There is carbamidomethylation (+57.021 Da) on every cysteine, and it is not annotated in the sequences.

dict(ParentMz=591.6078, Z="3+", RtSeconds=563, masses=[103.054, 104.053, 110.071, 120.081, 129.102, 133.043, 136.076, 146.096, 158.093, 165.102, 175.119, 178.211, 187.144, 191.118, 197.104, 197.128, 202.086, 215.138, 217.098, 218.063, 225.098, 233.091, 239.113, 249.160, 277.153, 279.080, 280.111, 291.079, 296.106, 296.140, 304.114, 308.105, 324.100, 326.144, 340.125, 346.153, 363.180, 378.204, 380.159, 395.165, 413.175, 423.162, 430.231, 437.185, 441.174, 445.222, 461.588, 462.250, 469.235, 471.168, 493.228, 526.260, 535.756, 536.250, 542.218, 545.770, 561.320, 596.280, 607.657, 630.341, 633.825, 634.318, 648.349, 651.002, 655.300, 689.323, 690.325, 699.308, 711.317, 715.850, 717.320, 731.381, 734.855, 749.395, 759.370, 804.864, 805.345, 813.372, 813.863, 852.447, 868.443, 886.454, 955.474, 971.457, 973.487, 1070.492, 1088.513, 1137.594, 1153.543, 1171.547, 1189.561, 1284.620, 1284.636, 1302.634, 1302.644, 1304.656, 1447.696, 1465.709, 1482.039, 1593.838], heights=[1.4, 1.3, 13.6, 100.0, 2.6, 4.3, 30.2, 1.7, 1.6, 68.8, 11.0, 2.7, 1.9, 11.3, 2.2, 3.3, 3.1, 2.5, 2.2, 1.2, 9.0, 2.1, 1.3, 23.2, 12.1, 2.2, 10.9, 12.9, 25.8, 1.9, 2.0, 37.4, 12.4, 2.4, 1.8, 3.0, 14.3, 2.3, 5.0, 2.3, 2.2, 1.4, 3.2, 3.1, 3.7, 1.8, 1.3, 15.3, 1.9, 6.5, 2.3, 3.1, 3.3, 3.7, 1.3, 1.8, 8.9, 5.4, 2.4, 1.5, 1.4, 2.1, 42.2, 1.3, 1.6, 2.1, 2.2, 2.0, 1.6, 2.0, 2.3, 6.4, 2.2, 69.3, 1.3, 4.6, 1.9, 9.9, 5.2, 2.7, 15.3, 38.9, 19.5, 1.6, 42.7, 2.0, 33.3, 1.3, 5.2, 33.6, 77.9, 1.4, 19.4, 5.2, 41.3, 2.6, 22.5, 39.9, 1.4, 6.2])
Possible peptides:
1) FCYLTDSHTSVVGMR - secure
Chemical formula: C76H117N21O24S2
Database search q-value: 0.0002
Order taken from the database: G13-M14
Interpreted peaks:
m/z 104.05: imm(M)
m/z 110.07: imm(H)
m/z 120.08: imm(F)
m/z 133.04: imm(C(cam))
m/z 136.08: imm(Y)
m/z 158.09: y(1)-NH3+
m/z 175.12: y(1)+
m/z 187.14: int LT-CO
m/z 197.10: int SH-CO
m/z 197.13: int LT-H2O
m/z 215.14: int LT
m/z 225.10: int SH
m/z 239.11: int HT
m/z 249.16: int YL-CO
m/z 277.15: int YL
m/z 280.11: a(2)+
m/z 296.11: int CY-CO
m/z 304.11: int TDS
m/z 308.11: b(2)+
m/z 324.10: int CY
m/z 326.14: int SHT
m/z 340.13: int DSH
m/z 346.15: y(3)-NH3+
m/z 363.18: y(3)+
m/z 378.20: int YLT
m/z 413.18: int SHTS
m/z 437.19: int CYL
m/z 441.17: int TDSH
m/z 445.22: y(4)-NH3+
m/z 462.25: y(4)+
m/z 471.17: b(3)+
m/z 493.23: int YLTD
m/z 535.76: y(10)-H2O++
m/z 536.25: y(10)-NH3++
m/z 561.32: y(5)+
m/z 630.34: y(6)-H2O+
m/z 648.35: y(6)+
m/z 731.38: y(7)-H2O+
m/z 749.40: y(7)+
m/z 804.86: y(14)-NH3++
m/z 813.37: y(14)++
m/z 868.44: y(8)-H2O+
m/z 886.45: y(8)+
m/z 955.47: y(9)-H2O+
m/z 973.49: y(9)+
m/z 1088.51: y(10)+
m/z 1171.55: y(11)-H2O+
m/z 1189.56: y(11)+
m/z 1284.64: y(12)-H2O+
m/z 1302.64: y(12)+
m/z 1447.70: y(13)-H2O+
m/z 1465.71: y(13)+

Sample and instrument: Sample details: material: cells. Protein digestion was performed with trypsin. The instrument in this experiment was Orbitrap Fusion Lumos.